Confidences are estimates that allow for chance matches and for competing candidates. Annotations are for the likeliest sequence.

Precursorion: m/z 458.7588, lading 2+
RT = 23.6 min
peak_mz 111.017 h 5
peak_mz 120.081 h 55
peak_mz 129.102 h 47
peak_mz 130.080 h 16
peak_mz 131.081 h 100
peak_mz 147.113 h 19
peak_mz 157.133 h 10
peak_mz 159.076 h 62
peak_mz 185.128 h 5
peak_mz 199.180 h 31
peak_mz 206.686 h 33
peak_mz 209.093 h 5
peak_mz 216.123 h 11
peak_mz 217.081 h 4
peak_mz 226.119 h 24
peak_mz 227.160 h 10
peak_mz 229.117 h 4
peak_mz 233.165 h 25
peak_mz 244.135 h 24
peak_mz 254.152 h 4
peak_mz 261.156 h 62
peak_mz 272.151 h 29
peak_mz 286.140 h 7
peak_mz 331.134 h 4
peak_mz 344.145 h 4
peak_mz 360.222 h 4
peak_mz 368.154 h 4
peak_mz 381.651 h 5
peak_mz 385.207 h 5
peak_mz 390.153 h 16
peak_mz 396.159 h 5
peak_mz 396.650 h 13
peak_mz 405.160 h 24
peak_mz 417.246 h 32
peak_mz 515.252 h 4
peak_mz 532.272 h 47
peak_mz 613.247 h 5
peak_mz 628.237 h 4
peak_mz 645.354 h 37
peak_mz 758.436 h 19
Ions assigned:
| m/z | ion |
|---|---|
| 147.11 | y1 +K |
| 261.16 | y2 +N |
| 360.22 | y3 +V |
| 417.25 | y4 +G |
| 532.27 | y5 +D |
| 645.35 | y6 +L |
| 758.44 | y7 +L |
| 159.08 | b2 +SA |
| 129.10 | y1-H2O |
| 515.25 | y5-NH3 |
| 254.15 | b3-H2O |
| 131.08 | a2 |
| 157.13 | int. AL-CO |
| 185.13 | int. AL |
| 229.12 | int. LD |
| 286.14 | int. LDG |
| 385.21 | int. LDGV |
Peptide call: SALLDGVNK (99%)
Mods: none | Matched intensity: 57% | Bond coverage: 7 of 8 | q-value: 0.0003 | From protein: Ferritin-like-encapsulin shell fusion protein (enc, Q8U1L4) | Species: Pyrococcus furiosus | Precursor neutral mass: 915.503 Da | Residues the ladder does not order: S1-A2

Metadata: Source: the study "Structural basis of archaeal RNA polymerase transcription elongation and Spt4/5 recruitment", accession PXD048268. Sample: Pyrococcus furiosus. Experimental condition: material: His-tag affinity eluate from cell lysate; genotype: His-tagged rpoD (RNA polymerase subunit D); treatment: pulldown bait: His-tagged RNA polymerase; time: 12 hours growth; medium: half-strength SME with yeast extract, peptone, pyruvate; setting: 95 °C, anaerobic. The proteins had been digested by trypsin. Instrument: Q Exactive HF.